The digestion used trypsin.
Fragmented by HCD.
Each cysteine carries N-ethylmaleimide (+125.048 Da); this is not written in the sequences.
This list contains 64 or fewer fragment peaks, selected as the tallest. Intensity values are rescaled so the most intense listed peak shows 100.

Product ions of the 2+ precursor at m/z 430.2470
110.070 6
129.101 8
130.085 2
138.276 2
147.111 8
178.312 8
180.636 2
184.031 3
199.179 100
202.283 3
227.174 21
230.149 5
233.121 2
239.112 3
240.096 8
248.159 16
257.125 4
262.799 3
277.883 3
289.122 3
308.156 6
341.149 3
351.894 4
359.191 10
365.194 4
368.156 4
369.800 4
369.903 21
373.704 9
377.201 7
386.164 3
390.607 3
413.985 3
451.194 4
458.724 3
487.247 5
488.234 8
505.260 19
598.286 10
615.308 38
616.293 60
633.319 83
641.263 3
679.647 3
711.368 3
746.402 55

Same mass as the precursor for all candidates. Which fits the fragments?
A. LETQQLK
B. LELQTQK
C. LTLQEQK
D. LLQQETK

D (LLQQETK). Match counts for b and y ions: 3 for A, 3 for B, 3 for C and 8 for D.

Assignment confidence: almost certain, 99%
Peak labels:
147.111,y1 +K
248.159,y2 +T
377.201,y3 +E
505.260,y4 +Q
633.319,y5 +Q
746.402,y6 +L
373.704,y6++
227.174,b2 +LL
129.101,y1-H2O
130.085,y1-NH3
230.149,y2-H2O
359.191,y3-H2O
487.247,y4-H2O
488.234,y4-NH3
615.308,y5-H2O
616.293,y5-NH3
308.156,y5-H2O++
365.194,y6-NH3++
199.179,a2
257.125,QQ internal
368.156,QQE-H2O internal
386.164,QQE internal